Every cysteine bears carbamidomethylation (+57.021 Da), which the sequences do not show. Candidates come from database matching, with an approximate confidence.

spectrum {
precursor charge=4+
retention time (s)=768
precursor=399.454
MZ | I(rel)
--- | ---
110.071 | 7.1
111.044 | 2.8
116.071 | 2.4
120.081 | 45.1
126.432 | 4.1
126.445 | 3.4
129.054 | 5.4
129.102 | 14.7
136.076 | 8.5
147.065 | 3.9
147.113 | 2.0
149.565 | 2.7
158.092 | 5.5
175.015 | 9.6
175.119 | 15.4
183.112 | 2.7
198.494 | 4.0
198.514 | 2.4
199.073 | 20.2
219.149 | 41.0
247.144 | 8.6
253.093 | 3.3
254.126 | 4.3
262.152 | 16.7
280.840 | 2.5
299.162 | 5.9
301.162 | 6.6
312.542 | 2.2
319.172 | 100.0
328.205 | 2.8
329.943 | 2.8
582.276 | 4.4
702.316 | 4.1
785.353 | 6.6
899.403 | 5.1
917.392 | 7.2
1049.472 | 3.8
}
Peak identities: 175.119 is y1, 262.152 is y2, 319.172 is y3, 247.144 is b2, 582.276 is b10²⁺, 158.092 is y1-NH3, 301.162 is y3-H2O, 219.149 is a2, 253.093 is internal HD, 110.071 is Imm-H, 120.081 is Imm-F, 136.076 is Imm-Y
Candidate: FVTKHDYGTNIGSR
Conf.: fairly high, 90%
Theoretical neutral mass: 1593.7900 Da
Share of listed intensity explained: 67%
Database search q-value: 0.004
Protein: Glucanase (SMACR_09483, A0A8S8ZAB7)
Position in protein: 113-126

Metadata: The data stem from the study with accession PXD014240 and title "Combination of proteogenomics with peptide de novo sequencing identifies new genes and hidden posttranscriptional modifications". This sample is of Sordaria macrospora origin. The protein sample was treated with trypsin for digestion.